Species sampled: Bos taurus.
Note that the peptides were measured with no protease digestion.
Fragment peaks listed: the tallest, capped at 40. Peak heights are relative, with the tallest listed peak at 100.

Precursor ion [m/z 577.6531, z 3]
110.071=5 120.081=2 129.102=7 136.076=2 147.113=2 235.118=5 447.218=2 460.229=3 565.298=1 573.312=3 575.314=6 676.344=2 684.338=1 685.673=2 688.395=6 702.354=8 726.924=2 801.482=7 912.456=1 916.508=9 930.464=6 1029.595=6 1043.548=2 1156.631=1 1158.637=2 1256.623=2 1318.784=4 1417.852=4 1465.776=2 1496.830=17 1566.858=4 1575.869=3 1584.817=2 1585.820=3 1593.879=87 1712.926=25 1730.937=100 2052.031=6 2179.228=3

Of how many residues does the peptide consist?
A total of 15 residues.

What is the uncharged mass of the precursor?
The calculation (m/z − 1.00728) × 3 returns 1729.937 Da.

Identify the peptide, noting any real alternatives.
HPPQIEIDLLKNGEK
ID confidence: very strong

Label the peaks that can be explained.
parent (1730.94), y(14) (1593.88), y(13) (1496.83), y(8) (916.51), b(6) (702.35), y(1)-H2O (129.10), y(7) (801.48), y(6) (688.40), y(9) (1029.60), b(8) (930.46), y(5) (575.31), immonium H (110.07), b(2) (235.12), y(14)-H2O (1575.87), b(4) (460.23), b(5) (573.31), b(9) (1043.55), y(4) (447.22), y(10) (1158.64), y(1) (147.11), b(10) (1156.63), b(8)-H2O (912.46), internal PPQIE (565.30), b(6)-H2O (684.34)

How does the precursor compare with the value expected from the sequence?
Using the theoretical m/z of 577.6527, one obtains an error of +0.7 ppm.

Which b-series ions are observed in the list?
b2, b4, b5, b6, b8, b9 and b10.